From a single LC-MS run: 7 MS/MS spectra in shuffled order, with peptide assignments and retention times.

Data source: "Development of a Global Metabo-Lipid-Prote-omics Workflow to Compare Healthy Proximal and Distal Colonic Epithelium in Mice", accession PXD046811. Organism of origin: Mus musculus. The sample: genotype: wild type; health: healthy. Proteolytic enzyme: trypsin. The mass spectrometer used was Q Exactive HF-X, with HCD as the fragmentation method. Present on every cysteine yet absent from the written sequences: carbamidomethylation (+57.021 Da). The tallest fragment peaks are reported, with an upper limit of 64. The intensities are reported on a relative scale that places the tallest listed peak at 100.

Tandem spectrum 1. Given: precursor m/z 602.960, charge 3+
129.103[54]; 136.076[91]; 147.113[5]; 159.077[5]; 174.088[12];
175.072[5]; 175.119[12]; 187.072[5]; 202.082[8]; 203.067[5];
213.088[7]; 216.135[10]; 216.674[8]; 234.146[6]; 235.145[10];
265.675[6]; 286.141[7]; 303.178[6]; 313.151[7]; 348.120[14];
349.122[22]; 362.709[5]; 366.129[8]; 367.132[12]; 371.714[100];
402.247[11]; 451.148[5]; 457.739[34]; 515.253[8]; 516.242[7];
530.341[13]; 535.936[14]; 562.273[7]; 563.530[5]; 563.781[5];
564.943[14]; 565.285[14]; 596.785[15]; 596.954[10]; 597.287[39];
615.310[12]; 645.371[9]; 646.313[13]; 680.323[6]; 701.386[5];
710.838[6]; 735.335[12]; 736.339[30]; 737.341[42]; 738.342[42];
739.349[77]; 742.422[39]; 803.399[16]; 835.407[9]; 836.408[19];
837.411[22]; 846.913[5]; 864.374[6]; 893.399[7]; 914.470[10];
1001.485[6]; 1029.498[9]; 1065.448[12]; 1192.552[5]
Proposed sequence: NSKGEVYDGDPDKVQR
Assignment confidence: 0.99
Other candidates: none close
Fragment annotation:
- 371.714: y6++
- 136.076: Imm-Y
- 739.349: y13++
- 742.422: y6
- 597.287: prec-NH3+++
- 457.739: y8++
- 803.399: y14++
- 596.785: y10++
- 564.943: y15+++
- 535.936: y14+++
- 530.341: y4
- 646.313: y11++
- 175.119: y1
- 1065.448: b10
- 615.310: b6
- 174.088: a2
- 402.247: y3
- 596.954: prec-H2O+++
- 914.470: y8
- 216.135: int. SK
- 1029.498: y9
- 645.371: y5
- 515.253: y9++
- 202.082: b2
- 286.141: int. GEV
- 516.242: b5
- 213.088: int. DP
- 893.399: b8
- 313.151: b3-NH3
- 303.178: y2
- 710.838: y12++
- 265.675: y4++
- 846.913: y15++
- 451.148: int. YDGD
- 159.077: int. GE-CO
- 362.709: y6-H2O++
- 187.072: int. GE
- 1192.552: y10
Recorded at 32.1 min

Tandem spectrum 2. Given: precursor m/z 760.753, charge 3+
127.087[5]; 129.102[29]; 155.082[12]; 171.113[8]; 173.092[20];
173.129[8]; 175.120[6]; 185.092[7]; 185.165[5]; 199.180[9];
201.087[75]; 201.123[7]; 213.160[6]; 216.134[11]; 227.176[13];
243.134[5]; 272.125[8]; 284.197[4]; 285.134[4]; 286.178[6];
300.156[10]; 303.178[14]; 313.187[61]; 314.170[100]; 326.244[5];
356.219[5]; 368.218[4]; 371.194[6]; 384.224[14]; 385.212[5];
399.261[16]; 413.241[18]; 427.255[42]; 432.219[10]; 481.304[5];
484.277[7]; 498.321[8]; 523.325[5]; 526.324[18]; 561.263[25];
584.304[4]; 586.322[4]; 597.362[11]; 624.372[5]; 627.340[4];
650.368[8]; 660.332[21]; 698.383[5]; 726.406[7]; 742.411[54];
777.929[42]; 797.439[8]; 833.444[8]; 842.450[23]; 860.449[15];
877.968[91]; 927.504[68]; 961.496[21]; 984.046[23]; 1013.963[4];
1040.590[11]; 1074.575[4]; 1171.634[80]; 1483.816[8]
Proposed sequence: AELLVAEAPSKPITVTVEEQR
Assignment confidence: 0.99
Other candidates: none close
Fragment annotation:
- 314.170: b3
- 877.968: y16++
- 1171.634: y10
- 201.087: b2
- 927.504: y17++
- 313.187: int. PSK
- 742.411: y13++
- 427.255: b4
- 777.929: y14++
- 561.263: y4
- 842.450: y15++
- 984.046: y18++
- 961.496: y8
- 660.332: y5
- 173.092: a2
- 526.324: b5
- 413.241: int. LVAE
- 399.261: a4
- 860.449: y7
- 303.178: y2
- 384.224: int. APSK
- 227.176: int. LL
- 597.362: b6
- 1040.590: y19++
- 216.134: int. SK
- 300.156: int. VAE
- 432.219: y3
- 199.180: int. LL-CO
- 1483.816: y13
- 833.444: y15-H2O++
- 173.129: int. TV-CO
- 272.125: int. AEA
- 650.368: y11++
- 171.113: int. VA
- 797.439: b8
- 201.123: int. TV
- 726.406: b7
- 185.092: int. PS
- 286.178: a3
- 175.120: y1
- 371.194: int. VAEA
- 213.160: int. LV
- 326.244: int. LLV
- 523.325: int. PSKPI
- 356.219: int. ELL
- 185.165: int. LV-CO
- 243.134: int. EL
- 624.372: int. PSKPIT
- 1074.575: y9
- 586.322: y10++
- 284.197: int. LVA
Recorded at 79.7 min

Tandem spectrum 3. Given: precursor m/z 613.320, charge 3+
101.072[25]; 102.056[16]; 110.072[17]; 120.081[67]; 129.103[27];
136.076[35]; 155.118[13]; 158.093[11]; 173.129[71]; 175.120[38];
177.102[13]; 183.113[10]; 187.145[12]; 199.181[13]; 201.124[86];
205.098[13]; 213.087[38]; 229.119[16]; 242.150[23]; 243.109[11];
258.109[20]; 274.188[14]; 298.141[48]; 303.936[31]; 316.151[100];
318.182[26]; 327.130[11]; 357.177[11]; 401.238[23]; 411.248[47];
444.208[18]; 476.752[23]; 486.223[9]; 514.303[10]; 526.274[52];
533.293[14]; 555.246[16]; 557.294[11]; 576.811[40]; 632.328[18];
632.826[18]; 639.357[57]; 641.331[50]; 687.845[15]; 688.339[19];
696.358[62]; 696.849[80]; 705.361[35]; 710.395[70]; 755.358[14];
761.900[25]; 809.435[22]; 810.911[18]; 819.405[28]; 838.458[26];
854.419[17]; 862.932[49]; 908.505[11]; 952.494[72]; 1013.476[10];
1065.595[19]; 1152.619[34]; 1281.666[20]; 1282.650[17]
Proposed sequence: LSDLQESINQALDHVR
Assignment confidence: 0.99
Other candidates: none close
Fragment annotation:
- 316.151: b3
- 201.124: b2
- 696.849: y12-NH3++
- 952.494: y8
- 173.129: a2
- 710.395: y6
- 696.358: y12-H2O++
- 639.357: y5
- 526.274: y4
- 641.331: y11++
- 862.932: y15++
- 298.141: b3-H2O
- 411.248: y3
- 576.811: y10++
- 175.120: y1
- 705.361: y12++
- 1152.619: y10
- 838.458: y7
- 101.072: Imm-Q
- 761.900: y13++
- 242.150: int. LQ
- 476.752: y8++
- 1281.666: y11
- 258.109: int. QE
- 632.826: y11-NH3++
- 632.328: y11-H2O++
- 810.911: y14-NH3++
- 444.208: int. SDLQ
- 854.419: y15-NH3++
- 110.072: Imm-H
- 229.119: int. DL
- 102.056: Imm-E
- 755.358: b7-H2O
- 274.188: y2
- 533.293: y9++
- 557.294: b5
- 158.093: y1-NH3
- 357.177: int. DLQ
- 243.109: int. NQ
- 183.113: b2-H2O
- 486.223: int. DLQE
Recorded at 95.8 min

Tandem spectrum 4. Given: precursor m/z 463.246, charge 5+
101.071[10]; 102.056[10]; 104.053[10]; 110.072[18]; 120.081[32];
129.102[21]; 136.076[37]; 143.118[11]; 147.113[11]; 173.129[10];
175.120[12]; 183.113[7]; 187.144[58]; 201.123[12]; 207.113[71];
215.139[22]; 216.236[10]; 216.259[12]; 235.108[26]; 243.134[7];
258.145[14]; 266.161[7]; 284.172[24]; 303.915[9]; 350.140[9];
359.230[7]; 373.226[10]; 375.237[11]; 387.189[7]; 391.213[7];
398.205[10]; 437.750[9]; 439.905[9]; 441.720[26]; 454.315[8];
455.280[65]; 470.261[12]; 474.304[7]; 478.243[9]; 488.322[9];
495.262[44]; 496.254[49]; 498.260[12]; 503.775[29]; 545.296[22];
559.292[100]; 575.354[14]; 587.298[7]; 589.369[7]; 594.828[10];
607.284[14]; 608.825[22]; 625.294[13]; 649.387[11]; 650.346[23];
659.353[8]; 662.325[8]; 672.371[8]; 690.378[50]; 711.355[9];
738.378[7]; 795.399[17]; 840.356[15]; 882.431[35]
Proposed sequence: VVRVPGHEDQVTISGLEPDHK
Assignment confidence: 0.99
Other candidates: none close
Fragment annotation:
- 559.292: b10++
- 187.144: int. TI-CO
- 496.254: y4
- 495.262: b9++
- 882.431: y8
- 441.720: y8++
- 284.172: y2
- 650.346: b12-H2O++
- 608.825: b11++
- 215.139: int. TI
- 129.102: y1-H2O
- 110.072: Imm-H
- 795.399: y7
- 607.284: y5-H2O
- 258.145: int. ISG
- 625.294: y5
- 201.123: int. VT
- 498.260: y9++
- 147.113: y1
- 102.056: Imm-E
- 373.226: b7++
- 101.071: Imm-Q
- 398.205: y7++
- 173.129: int. VT-CO
- 437.750: b8++
- 478.243: y4-H2O
- 439.905: b12+++
- 711.355: y13-NH3++
- 659.353: b12++
- 454.315: b4
- 738.378: y6
- 387.189: int. SGLE
- 266.161: y2-H2O
- 243.134: int. LE
- 183.113: int. VT-H2O
Recorded at 59.6 min

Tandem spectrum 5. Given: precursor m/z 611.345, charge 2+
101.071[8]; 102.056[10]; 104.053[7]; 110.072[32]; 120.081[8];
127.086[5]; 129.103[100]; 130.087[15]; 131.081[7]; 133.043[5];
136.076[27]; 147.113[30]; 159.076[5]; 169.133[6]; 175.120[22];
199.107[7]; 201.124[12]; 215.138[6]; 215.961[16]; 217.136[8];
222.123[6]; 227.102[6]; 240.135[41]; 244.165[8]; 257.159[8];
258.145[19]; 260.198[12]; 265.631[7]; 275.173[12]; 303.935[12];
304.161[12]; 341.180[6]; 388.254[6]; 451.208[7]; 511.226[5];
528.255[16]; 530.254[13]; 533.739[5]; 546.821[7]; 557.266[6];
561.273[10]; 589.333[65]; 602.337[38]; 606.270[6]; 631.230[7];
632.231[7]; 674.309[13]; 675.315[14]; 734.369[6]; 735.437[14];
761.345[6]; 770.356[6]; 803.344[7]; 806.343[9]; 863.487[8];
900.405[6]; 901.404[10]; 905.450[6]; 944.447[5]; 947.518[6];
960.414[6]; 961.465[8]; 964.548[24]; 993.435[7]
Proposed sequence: EKTQSFLIQK
Assignment confidence: 0.99
Other candidates: none close
Fragment annotation:
- 129.103: y1-H2O
- 240.135: b2-H2O
- 602.337: prec-H2O++
- 147.113: y1
- 964.548: y8
- 258.145: b2
- 130.087: y1-NH3
- 735.437: y6
- 275.173: y2
- 102.056: a1
- 257.159: y2-H2O
- 101.071: Imm-Q
- 120.081: Imm-F
- 863.487: y7
- 546.821: y9++
- 947.518: b8
- 341.180: b3-H2O
- 557.266: b5-NH3
- 388.254: y3
Another precursor seems to contribute: DDREDITHTYKYPEGSPEER (4+), giving y1 175.120, y2 304.161, y4 530.254, b5 631.230, y6 674.309, y8 900.405
Recorded at 47.7 min

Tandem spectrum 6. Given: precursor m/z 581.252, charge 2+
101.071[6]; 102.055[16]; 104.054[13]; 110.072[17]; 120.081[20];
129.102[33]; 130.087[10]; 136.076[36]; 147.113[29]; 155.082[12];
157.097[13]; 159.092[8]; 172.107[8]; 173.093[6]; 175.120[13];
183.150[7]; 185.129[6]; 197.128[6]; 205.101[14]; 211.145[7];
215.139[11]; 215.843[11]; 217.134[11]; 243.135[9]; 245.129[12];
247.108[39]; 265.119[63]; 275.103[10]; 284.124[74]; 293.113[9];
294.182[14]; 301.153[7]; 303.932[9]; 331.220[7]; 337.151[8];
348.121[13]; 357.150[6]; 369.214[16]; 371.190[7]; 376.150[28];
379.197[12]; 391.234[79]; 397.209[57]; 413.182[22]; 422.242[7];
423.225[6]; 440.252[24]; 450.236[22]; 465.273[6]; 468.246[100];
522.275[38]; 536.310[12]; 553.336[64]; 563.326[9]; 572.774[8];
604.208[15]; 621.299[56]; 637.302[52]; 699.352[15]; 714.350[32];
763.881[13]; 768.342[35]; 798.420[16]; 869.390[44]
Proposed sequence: EYTMDMPFK
Assignment confidence: 0.99
Other candidates: none close
Fragment annotation:
- 391.234: y3
- 265.119: a2
- 637.302: y5
- 869.390: y7
- 522.275: y4
- 136.076: Imm-Y
- 768.342: y6
- 129.102: y1-H2O
- 147.113: y1
- 376.150: b3-H2O
- 120.081: Imm-F
- 102.055: a1
- 294.182: y2
- 104.054: Imm-M
- 348.121: int. TMD
- 275.103: b2-H2O
- 130.087: y1-NH3
- 293.113: b2
Recorded at 78.4 min

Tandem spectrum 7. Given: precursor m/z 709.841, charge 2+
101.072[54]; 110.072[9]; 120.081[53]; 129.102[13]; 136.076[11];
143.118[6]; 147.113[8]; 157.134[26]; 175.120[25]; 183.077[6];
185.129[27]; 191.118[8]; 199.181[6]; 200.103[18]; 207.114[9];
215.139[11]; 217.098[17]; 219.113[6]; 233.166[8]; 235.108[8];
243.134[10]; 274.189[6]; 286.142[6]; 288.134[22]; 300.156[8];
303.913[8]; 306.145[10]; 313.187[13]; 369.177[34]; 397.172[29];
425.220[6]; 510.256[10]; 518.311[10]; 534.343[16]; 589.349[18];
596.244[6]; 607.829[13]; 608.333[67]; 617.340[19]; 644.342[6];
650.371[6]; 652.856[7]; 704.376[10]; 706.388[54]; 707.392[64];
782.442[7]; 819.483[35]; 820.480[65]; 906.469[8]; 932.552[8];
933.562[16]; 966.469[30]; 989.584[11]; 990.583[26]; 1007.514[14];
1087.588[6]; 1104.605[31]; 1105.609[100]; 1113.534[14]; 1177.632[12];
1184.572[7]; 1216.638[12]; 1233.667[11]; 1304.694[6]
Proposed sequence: FSAFFDDAPVFR
Assignment confidence: 0.99
Other candidates: none close
Fragment annotation:
- 120.081: Imm-F
- 966.469: y8
- 175.120: y1
- 288.134: b3-H2O
- 589.349: y5
- 217.098: b2-H2O
- 1113.534: y9
- 704.376: y6
- 518.311: y4
- 306.145: b3
- 207.114: a2
- 235.108: b2
- 1184.572: y10
Recorded at 101.6 min